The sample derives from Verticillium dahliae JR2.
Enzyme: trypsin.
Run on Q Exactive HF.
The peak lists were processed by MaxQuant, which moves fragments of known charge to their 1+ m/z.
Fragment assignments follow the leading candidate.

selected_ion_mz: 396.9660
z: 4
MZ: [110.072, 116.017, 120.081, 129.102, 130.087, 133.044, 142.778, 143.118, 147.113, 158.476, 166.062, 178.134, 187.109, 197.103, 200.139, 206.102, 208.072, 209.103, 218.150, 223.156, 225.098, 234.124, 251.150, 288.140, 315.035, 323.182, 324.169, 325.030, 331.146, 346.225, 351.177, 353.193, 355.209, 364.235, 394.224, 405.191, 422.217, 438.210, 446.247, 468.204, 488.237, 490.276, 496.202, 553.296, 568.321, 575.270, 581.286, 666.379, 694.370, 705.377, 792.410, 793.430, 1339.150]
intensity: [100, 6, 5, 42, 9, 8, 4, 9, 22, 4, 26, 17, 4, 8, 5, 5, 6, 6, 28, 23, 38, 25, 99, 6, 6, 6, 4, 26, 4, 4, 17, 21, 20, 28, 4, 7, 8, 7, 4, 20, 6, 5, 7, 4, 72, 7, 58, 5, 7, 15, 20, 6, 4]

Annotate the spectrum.
147.113 is y1+ | 218.150 is y2+ | 355.209 is y3+ | 568.321 is y6+ | 705.377 is y7+ | 353.193 is y7++ | 792.410 is y8+ | 446.247 is y9++ | 251.150 is b2+ | 364.235 is b3+ | 581.286 is b5+ | 694.370 is b6+ | 129.102 is y1-H2O+ | 130.087 is y1-NH3+ | 200.139 is y2-H2O+ | 346.225 is b3-H2O+ | 223.156 is a2+ | 553.296 is a5+ | 666.379 is a6+ | 187.109 is int. VS | 197.103 is int. SH-CO | 209.103 is int. HA | 225.098 is int. SH | 324.169 is int. VSH | 331.146 is int. LC(cam)G | 351.177 is int. HGGV | 468.204 is int. HLC(cam)G | 110.072 is imm(H) | 133.044 is imm(C(cam))

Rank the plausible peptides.
LHLC(cam)GLVSHGGVHAK
ID confidence: secure
Runners-up: none in contention

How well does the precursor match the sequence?
Calculated m/z 396.9661 implies an error of -0.4 ppm.

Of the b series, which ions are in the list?
b2, b3, b5 and b6.

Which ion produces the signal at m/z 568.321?
Ion: y6+. m/z: 568.321. Corresponds to the last 6 residues (GGVHAK), charge 1+.